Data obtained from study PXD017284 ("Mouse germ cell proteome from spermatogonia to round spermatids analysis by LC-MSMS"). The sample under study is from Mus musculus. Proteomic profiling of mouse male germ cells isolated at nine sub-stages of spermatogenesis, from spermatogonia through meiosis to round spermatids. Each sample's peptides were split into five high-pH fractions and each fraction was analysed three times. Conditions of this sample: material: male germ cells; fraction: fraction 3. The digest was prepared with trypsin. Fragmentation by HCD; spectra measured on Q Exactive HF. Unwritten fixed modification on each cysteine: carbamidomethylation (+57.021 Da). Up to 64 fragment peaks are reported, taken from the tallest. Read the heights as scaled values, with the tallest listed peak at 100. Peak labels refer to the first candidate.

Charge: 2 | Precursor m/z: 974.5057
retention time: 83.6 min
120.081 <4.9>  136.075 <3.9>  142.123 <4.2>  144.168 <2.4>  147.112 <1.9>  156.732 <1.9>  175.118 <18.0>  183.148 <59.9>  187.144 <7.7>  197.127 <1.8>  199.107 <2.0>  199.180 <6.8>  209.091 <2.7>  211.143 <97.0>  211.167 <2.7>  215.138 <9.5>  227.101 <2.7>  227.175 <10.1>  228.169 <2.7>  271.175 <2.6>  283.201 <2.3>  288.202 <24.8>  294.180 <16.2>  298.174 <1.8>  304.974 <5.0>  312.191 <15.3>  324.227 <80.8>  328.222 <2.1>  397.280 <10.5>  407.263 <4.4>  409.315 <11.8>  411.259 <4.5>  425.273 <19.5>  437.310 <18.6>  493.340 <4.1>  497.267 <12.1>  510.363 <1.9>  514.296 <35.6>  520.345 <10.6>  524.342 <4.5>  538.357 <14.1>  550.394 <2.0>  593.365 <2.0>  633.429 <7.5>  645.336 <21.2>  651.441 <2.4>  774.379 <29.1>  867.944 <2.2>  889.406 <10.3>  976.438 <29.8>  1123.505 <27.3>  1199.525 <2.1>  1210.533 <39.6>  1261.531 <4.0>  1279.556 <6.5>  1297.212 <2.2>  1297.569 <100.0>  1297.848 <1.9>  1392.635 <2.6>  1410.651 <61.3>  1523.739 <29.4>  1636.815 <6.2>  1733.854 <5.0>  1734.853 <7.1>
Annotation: 120.081 = imm. F, 175.118 = y1, 183.148 = internal-PL-CO, 187.144 = a2, 197.127 = b2-H2O, 199.107 = internal-TP, 199.180 = internal-LL-CO, 209.091 = internal-PE-H2O, 211.143 = internal-PL, 215.138 = b2, 227.101 = internal-PE, 227.175 = internal-LL, 271.175 = y2-NH3, 288.202 = y2, 294.180 = b3-H2O, 312.191 = b3, 324.227 = internal-PLL, 397.280 = a4, 407.263 = b4-H2O, 425.273 = b4, 437.310 = internal-PLLL, 497.267 = y4-NH3, 510.363 = a5, 514.296 = y4, 520.345 = b5-H2O, 524.342 = internal-PLLLS, 538.357 = b5, 633.429 = b6-H2O, 645.336 = y5, 651.441 = b6, 774.379 = y6, 889.406 = y7, 976.438 = y8, 1123.505 = y9, 1210.533 = y10, 1279.556 = y11-H2O, 1297.569 = y11, 1392.635 = y12-H2O, 1410.651 = y12, 1523.739 = y13, 1636.815 = y14
Peptide matches:
  LTPLLLSSFSDEMPEIR - almost certain
Modifications: none
Calculated mass: 1947.0023 Da
Mass error: -2.8 ppm
Intensity explained: 92%
Bond coverage: 14 of 16
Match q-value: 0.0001
Source protein: Dynein axonemal assembly factor 5 (Dnaaf5, B9EJR8)
Observed mass: 1946.997 Da